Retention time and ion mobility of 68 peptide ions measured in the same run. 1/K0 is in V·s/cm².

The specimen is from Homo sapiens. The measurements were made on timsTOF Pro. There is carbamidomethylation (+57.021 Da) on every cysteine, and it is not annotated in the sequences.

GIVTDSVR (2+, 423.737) RT 28.0 min; 1/K0 = 0.805
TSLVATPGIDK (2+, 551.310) RT 42.2 min; 1/K0 = 0.894
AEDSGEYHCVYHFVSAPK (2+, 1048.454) RT 43.4 min; 1/K0 = 1.221
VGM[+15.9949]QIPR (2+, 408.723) RT 21.6 min; 1/K0 = 0.760
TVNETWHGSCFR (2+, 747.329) RT 32.6 min; 1/K0 = 1.040
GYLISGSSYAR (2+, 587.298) RT 41.6 min; 1/K0 = 0.948
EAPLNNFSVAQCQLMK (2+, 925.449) RT 65.8 min; 1/K0 = 1.128
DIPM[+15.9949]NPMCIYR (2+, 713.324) RT 59.8 min; 1/K0 = 0.978
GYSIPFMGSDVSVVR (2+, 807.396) RT 78.7 min; 1/K0 = 1.038
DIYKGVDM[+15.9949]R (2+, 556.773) RT 40.3 min; 1/K0 = 0.871
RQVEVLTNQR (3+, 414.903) RT 21.1 min; 1/K0 = 0.764
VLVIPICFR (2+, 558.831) RT 80.0 min; 1/K0 = 0.902
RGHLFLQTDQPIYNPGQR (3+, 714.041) RT 48.0 min; 1/K0 = 0.903
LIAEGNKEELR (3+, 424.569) RT 26.0 min; 1/K0 = 0.762
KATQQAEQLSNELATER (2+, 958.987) RT 38.6 min; 1/K0 = 1.134
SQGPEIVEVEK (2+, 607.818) RT 38.0 min; 1/K0 = 0.926
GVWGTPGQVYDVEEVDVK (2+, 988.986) RT 70.0 min; 1/K0 = 1.153
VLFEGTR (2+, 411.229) RT 33.4 min; 1/K0 = 0.780
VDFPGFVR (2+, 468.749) RT 60.1 min; 1/K0 = 0.804
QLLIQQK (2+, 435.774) RT 29.8 min; 1/K0 = 0.834
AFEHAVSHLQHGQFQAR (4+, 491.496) RT 32.4 min; 1/K0 = 0.854
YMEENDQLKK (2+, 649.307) RT 20.7 min; 1/K0 = 0.956
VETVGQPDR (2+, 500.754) RT 19.1 min; 1/K0 = 0.840
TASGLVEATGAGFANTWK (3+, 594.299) RT 66.4 min; 1/K0 = 0.936
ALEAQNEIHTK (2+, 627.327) RT 22.7 min; 1/K0 = 0.970
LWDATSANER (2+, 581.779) RT 32.8 min; 1/K0 = 0.918
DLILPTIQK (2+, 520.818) RT 63.8 min; 1/K0 = 0.849
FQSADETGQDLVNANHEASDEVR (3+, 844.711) RT 45.4 min; 1/K0 = 0.963
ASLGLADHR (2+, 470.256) RT 22.0 min; 1/K0 = 0.846
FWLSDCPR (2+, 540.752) RT 52.3 min; 1/K0 = 0.864
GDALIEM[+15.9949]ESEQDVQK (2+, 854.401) RT 39.4 min; 1/K0 = 1.080
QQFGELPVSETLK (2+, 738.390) RT 60.4 min; 1/K0 = 1.020
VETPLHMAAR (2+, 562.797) RT 33.1 min; 1/K0 = 0.908
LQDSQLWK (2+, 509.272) RT 39.8 min; 1/K0 = 0.855
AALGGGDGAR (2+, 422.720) RT 6.5 min; 1/K0 = 0.798
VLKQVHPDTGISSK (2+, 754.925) RT 23.1 min; 1/K0 = 1.036
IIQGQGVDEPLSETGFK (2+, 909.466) RT 56.7 min; 1/K0 = 1.109
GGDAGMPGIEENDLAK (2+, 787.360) RT 48.5 min; 1/K0 = 1.032
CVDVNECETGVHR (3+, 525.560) RT 25.7 min; 1/K0 = 0.837
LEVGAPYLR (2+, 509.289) RT 51.6 min; 1/K0 = 0.872
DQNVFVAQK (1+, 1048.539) RT 32.3 min; 1/K0 = 1.084
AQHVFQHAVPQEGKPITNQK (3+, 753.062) RT 27.6 min; 1/K0 = 0.946
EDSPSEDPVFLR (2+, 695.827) RT 52.9 min; 1/K0 = 0.976
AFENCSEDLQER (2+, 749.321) RT 33.6 min; 1/K0 = 1.006
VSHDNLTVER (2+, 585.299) RT 20.4 min; 1/K0 = 0.889
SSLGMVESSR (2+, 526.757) RT 30.2 min; 1/K0 = 0.878
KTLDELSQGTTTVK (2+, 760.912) RT 33.7 min; 1/K0 = 1.039
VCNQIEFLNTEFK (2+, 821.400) RT 68.8 min; 1/K0 = 1.066
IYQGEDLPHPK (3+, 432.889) RT 32.4 min; 1/K0 = 0.761
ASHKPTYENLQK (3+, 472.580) RT 14.1 min; 1/K0 = 0.809
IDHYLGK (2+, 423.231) RT 18.0 min; 1/K0 = 0.809
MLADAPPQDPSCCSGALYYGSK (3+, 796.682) RT 54.9 min; 1/K0 = 0.967
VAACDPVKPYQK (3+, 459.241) RT 26.6 min; 1/K0 = 0.820
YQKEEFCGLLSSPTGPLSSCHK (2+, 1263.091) RT 56.7 min; 1/K0 = 1.324
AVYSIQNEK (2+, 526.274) RT 27.1 min; 1/K0 = 0.886
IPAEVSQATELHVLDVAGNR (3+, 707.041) RT 65.5 min; 1/K0 = 0.969
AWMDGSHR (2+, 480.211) RT 17.1 min; 1/K0 = 0.836
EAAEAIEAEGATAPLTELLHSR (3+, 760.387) RT 78.5 min; 1/K0 = 1.033
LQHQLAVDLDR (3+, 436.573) RT 38.2 min; 1/K0 = 0.774
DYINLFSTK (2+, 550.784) RT 67.0 min; 1/K0 = 0.901
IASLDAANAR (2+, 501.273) RT 29.1 min; 1/K0 = 0.859
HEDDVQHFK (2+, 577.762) RT 9.7 min; 1/K0 = 0.891
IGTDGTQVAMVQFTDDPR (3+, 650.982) RT 62.8 min; 1/K0 = 0.938
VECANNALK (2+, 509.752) RT 18.1 min; 1/K0 = 0.847
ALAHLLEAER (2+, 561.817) RT 38.0 min; 1/K0 = 0.923
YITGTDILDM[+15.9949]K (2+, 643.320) RT 54.2 min; 1/K0 = 0.971
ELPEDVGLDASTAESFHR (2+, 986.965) RT 57.8 min; 1/K0 = 1.228
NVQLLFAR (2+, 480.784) RT 56.2 min; 1/K0 = 0.841